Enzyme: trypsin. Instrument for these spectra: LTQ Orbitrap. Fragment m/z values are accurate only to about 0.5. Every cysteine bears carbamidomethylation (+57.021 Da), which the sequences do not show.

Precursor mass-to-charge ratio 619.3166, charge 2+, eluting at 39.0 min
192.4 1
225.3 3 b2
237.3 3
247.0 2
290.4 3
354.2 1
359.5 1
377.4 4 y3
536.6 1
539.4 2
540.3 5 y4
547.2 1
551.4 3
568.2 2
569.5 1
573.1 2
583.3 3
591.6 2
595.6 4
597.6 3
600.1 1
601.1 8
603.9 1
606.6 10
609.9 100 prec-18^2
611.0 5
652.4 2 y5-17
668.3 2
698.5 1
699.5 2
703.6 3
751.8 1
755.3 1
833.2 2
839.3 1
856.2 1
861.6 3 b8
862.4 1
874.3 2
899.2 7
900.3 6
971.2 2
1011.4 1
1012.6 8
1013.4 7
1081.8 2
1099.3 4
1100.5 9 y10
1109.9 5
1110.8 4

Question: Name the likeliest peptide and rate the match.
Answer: HSLGSSEYPVR[Label:13C(6)]
Confidence: near certain, 99%

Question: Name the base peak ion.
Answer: The peak at m/z 609.9 is the ion prec-18^2, which here means the whole peptide after loss of water.

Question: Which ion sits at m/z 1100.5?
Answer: m/z 1100.5 is due to y10, that is, the last 10 residues (SLGSSEYPVR), charge 1+.

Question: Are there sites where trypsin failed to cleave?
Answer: Zero missed sites.